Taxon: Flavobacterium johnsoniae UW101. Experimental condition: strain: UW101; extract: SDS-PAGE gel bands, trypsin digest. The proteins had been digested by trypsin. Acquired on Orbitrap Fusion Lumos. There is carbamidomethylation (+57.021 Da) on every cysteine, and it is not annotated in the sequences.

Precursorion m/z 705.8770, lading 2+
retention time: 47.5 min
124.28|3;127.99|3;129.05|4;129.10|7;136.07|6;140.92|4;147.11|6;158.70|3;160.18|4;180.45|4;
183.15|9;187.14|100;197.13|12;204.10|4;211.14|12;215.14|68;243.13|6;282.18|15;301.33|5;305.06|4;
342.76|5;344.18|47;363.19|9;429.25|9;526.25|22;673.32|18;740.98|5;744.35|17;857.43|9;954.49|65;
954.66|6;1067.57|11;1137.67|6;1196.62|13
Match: TLELPLAFYSEK (prob. 99%)
Formula: C67H103N13O20 | Explained intensity: 88% | Backbone bonds with an ion: 9 of 11 | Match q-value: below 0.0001 | Taxon: Flavobacterium johnsoniae | Measured neutral mass: 1409.739 Da
Interpreted peaks: y1-H2O 129.10; Y immonium 136.07; y1 147.11; int. LP-CO 183.15; a2 187.14; b2-H2O 197.13; int. LP 211.14; b2 215.14; int. LE 243.13; int. PLA 282.18; b3 344.18; y3 363.19; int. PLAF 429.25; y4 526.25; y5 673.32; y6 744.35; y7 857.43; y8 954.49; y9 1067.57; y10 1196.62